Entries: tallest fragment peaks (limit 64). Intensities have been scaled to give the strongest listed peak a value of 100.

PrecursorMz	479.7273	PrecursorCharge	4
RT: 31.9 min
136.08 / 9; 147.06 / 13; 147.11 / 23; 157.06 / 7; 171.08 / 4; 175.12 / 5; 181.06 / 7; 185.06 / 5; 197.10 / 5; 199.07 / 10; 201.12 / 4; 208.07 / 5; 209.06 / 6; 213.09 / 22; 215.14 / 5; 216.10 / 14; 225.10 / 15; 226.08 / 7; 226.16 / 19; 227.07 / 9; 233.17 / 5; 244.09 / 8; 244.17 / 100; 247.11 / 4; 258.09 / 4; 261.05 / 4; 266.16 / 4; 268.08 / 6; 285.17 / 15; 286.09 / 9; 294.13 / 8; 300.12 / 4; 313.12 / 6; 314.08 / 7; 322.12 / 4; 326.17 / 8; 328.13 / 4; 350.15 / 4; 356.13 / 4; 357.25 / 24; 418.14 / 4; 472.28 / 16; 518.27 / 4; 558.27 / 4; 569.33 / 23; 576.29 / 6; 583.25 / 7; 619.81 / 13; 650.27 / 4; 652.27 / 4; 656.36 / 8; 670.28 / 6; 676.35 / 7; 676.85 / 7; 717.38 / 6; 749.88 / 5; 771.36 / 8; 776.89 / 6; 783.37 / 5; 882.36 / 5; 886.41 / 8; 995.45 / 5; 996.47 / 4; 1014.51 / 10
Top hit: NEC[Propionamide]FLSHKDDSPDLPK (near certain)
Modified residues: propionamide on C3 | Elemental formula: C82H126N22O29S | Monoisotopic mass: 1914.8782 Da | Mass error: +1.0 ppm | Cleavages seen: 13 of 15 | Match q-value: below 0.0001 | From protein: Albumin (ALB, P02769) | Position in protein: 123-138 | Species: Bos taurus | Residues the ladder does not order: N1-E2
Matched peaks:
136.08 / 9 n/a; 147.06 / 13 n/a; 147.11 / 23 y1; 157.06 / 7 n/a; 171.08 / 4 n/a; 175.12 / 5 n/a; 181.06 / 7 n/a; 185.06 / 5 n/a; 197.10 / 5 int. SH-CO; 199.07 / 10 n/a; 201.12 / 4 int. LS; 208.07 / 5 n/a; 209.06 / 6 n/a; 213.09 / 22 int. PD; 215.14 / 5 n/a; 216.10 / 14 a2; 225.10 / 15 int. SH; 226.08 / 7 b2-H2O; 226.16 / 19 y2-H2O; 227.07 / 9 b2-NH3; 233.17 / 5 n/a; 244.09 / 8 b2; 244.17 / 100 y2; 247.11 / 4 n/a; 258.09 / 4 n/a; 261.05 / 4 n/a; 266.16 / 4 int. HK; 268.08 / 6 n/a; 285.17 / 15 y5++; 286.09 / 9 n/a; 294.13 / 8 int. C[Propionamide]F-CO; 300.12 / 4 int. DSP; 313.12 / 6 n/a; 314.08 / 7 n/a; 322.12 / 4 int. C[Propionamide]F; 326.17 / 8 int. PDL; 328.13 / 4 n/a; 350.15 / 4 n/a; 356.13 / 4 n/a; 357.25 / 24 y3; 418.14 / 4 b3; 472.28 / 16 y4; 518.27 / 4 n/a; 558.27 / 4 y14+++; 569.33 / 23 y5; 576.29 / 6 y10++; 583.25 / 7 n/a; 619.81 / 13 y11++; 650.27 / 4 n/a; 652.27 / 4 n/a; 656.36 / 8 y6; 670.28 / 6 n/a; 676.35 / 7 y12++; 676.85 / 7 y12++ M+1; 717.38 / 6 n/a; 749.88 / 5 y13++; 771.36 / 8 n/a; 776.89 / 6 n/a; 783.37 / 5 n/a; 882.36 / 5 n/a; 886.41 / 8 y8; 995.45 / 5 n/a; 996.47 / 4 n/a; 1014.51 / 10 y9

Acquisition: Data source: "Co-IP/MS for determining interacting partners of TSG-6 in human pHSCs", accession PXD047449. This sample is of Homo sapiens origin. Sample details: material: primary hepatic stellate cells; treatment: vehicle (PBS); time: 1 h; extract: anti-His tag co-immunoprecipitation. Protein digestion was performed with trypsin. The instrument in this experiment was Orbitrap Fusion; ions were fragmented by HCD.